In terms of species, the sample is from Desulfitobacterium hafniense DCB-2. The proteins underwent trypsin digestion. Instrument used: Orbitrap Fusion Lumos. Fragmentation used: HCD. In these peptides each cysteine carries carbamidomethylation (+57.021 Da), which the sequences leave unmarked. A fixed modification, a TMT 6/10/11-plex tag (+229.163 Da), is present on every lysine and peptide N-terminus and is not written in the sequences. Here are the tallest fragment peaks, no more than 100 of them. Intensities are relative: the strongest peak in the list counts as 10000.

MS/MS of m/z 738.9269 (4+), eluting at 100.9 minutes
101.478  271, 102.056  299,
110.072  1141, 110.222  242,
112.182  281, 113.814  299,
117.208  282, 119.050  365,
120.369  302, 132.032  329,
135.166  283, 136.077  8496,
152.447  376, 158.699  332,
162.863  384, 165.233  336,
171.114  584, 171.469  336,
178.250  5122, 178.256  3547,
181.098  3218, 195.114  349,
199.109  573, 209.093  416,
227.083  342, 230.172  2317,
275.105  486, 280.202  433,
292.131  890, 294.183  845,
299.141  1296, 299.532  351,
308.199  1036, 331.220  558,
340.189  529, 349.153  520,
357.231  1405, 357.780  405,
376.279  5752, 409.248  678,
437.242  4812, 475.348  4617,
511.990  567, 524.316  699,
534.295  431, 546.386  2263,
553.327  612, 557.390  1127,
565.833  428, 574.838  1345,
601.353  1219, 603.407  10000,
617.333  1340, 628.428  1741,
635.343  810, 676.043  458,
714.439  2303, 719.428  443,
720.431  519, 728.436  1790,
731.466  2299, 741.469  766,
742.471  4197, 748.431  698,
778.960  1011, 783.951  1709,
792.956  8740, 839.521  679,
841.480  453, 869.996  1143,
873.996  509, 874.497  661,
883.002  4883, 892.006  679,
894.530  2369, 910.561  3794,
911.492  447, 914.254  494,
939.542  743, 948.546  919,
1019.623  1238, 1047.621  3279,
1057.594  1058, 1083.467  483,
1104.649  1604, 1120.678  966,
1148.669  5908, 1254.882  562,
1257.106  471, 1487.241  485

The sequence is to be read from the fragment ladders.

The precursor ion (m/z 738.9269, charge 4+) has a neutral mass of 2951.678 Da.

The y series goes from the C-terminus, and its starting value is water plus a proton (19.018):
y1 376.279: +357.261 = K(+229.16)
y2 475.348: +99.069 = V
y3 546.386: +71.038 = A
y4 603.407: +57.021 = G
y5 731.466: +128.059 = Q
y6 894.530: +163.064 = Y
y7 1057.594: +163.064 = Y
From the last y ion up to MH+: 1895.09 = an unread stretch

b ladder (N-terminus first), start = proton (1.007):
b1 331.220: +330.213 = T with the terminal +229.16
b3 557.390: +226.170 = possibly L/I + L/I
b4 628.428: +71.038 = A
b5 742.471: +114.043 = N
b6 839.521: +97.050 = P
b7 910.561: +71.040 = A
b8 1047.621: +137.060 = H
b9 1148.669: +101.048 = T

Given the precursor mass, the b ion at 1148.669 and the y ion at 1057.594 break bonds that are 747.43 apart: an unread stretch

What the steps support is T(226.170 Da)ANPAHT(747.43 Da)YYQGAVK; they leave the rest open.

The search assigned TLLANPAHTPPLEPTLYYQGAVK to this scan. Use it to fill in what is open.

The gap of 226.170 is LL, calculated 226.168.
The gap of 747.43 is PPLEPTL, calculated 747.417.
Whole peptide: calculated 2951.653 Da, measured 2951.678.

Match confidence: 0.99
Marked peaks: 376.28 y1; 475.35 y2; 546.39 y3; 603.41 y4; 731.47 y5; 894.53 y6; 1057.59 y7; 331.22 b1; 557.39 b3; 628.43 b4; 742.47 b5; 839.52 b6; 910.56 b7; 1047.62 b8; 524.32 b8++; 1148.67 b9; 574.84 b9++; 728.44 b12++; 792.96 b13++; 841.48 b14++; 892.01 b15++; 948.55 b16++; 714.44 y5-NH3; 565.83 b9-H2O++; 719.43 b12-H2O++; 783.95 b13-H2O++; 883.00 b15-H2O++; 939.54 b16-H2O++; 1019.62 a8; 1120.68 a9; 171.11 internal AV; 181.10 internal TP-H2O; 195.11 internal PP; 199.11 internal TP; 292.13 internal YQ; 308.20 internal PPL; 340.19 internal PLE; 349.15 internal YQG; 409.25 internal TPPL; 437.24 internal PPLE; 534.30 internal PPLEP; 635.34 internal PPLEPT; 102.06 Imm-E; 110.07 Imm-H; 136.08 Imm-Y; 230.17 whole tag